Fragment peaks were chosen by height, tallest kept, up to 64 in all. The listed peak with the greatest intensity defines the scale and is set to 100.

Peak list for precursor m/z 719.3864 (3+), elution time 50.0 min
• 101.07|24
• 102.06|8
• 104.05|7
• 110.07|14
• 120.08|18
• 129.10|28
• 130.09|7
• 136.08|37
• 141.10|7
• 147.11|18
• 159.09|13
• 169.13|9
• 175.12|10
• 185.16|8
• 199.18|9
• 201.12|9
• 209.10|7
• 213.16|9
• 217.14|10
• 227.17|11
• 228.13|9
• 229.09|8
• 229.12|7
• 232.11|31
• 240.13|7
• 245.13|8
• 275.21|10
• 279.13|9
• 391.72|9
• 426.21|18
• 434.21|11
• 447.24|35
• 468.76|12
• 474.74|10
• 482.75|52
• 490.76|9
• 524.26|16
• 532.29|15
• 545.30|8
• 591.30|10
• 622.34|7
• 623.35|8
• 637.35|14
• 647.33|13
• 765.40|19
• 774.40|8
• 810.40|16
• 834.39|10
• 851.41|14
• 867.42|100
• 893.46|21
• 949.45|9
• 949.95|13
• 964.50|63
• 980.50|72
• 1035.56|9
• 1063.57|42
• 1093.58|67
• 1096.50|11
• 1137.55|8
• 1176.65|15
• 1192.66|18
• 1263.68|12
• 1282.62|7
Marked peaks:
101.07 → Q immonium
102.06 → E immonium
104.05 → M immonium
110.07 → H immonium
129.10 → y(1)-H2O
130.09 → y(1)-NH3
136.08 → Y immonium
147.11 → y(1)
185.16 → int. VL-CO
199.18 → int. LL-CO
209.10 → int. AH
213.16 → int. VL
217.14 → a(2)
227.17 → int. LL
245.13 → b(2)
275.21 → y(2)
434.21 → y(7)++
447.24 → b(8)++
482.75 → b(9)++
490.76 → y(8)++
524.26 → b(5)
532.29 → b(10)++
623.35 → y(11)-H2O++
637.35 → b(6)
647.33 → y(5)
765.40 → b(7)
810.40 → y(6)
867.42 → y(7)
893.46 → b(8)
964.50 → b(9)
980.50 → y(8)
1063.57 → b(10)
1093.58 → y(9)
1176.65 → b(11)
1192.66 → y(10)
1263.68 → y(11)
Putative peptide: IMAHAIQQAVLLGYNEEKK (prob. 0.99)
PTMs: none; Molecular formula: C96H158N26O28S; Calculated mass: 2155.1460 Da; Precursor error: -4.0 ppm; Explained intensity: 74%; Bonds covered: 13 of 18; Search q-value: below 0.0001; Observed mass: 2155.137 Da

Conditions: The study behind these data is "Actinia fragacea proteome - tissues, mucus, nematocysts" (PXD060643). The sample originates from Actinia fragacea. Sample details: material: nematocysts; extract: SDT buffer protein extract, trypsin digest. Peptides were produced with trypsin as the protease. The spectra were recorded on Q Exactive HF.